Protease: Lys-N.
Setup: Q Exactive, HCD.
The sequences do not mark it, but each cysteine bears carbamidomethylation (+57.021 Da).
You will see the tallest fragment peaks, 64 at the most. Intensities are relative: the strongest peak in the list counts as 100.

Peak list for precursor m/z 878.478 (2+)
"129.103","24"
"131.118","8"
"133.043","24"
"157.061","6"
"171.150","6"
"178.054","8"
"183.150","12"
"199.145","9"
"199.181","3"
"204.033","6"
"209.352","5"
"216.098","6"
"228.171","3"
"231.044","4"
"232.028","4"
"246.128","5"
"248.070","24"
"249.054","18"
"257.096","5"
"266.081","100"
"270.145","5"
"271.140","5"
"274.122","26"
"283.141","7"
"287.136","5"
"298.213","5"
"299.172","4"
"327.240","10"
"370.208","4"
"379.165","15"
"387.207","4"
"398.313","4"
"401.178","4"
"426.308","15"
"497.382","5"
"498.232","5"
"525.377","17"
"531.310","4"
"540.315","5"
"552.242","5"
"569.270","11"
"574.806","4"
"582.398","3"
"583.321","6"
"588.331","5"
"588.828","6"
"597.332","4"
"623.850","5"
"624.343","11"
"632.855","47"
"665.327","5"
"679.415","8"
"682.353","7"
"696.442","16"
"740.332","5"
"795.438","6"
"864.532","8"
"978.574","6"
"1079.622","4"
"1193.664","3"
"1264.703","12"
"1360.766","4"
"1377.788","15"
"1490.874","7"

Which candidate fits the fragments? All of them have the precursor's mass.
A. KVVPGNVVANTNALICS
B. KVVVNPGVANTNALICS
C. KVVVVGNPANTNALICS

C

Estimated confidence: 0.99
Marked peaks: 266.08 (y(2)), 632.86 (b(13)^2+), 274.12 (IC internal), 248.07 (y(2)-18), 133.04 (imm C(cam)), 525.38 (b(5)), 696.44 (b(7)), 379.17 (y(3)), 426.31 (b(4)), 1377.79 (b(14)), 1264.70 (b(13)), 569.27 (PANTNA internal), 624.34 (b(13)-17^2+), 327.24 (b(3)), 199.15 (VV internal), 864.53 (b(9)), 679.42 (b(7)-17), 283.14 (NPA internal), 1490.87 (b(15)), 216.10 (NT internal), 978.57 (b(10)), 588.83 (b(12)-17^2+), 171.15 (VV-28 internal), 588.33 (b(12)-18^2+), 298.21 (VVV internal), 271.14 (VGN internal), 497.38 (a(5)), 540.32 (b(11)^2+), 623.85 (b(13)-18^2+), 498.23 (PANTN internal), 287.14 (ANT internal), 246.13 (IC-28 internal), 299.17 (NAL internal), 597.33 (b(12)^2+), 398.31 (a(4)), 401.18 (ANTN internal), 531.31 (b(11)-18^2+), 1360.77 (b(14)-17), 1079.62 (b(11)), 370.21 (VVGN internal), 387.21 (LIC internal), 1193.66 (b(12)), 582.40 (b(6)), 228.17 (b(2))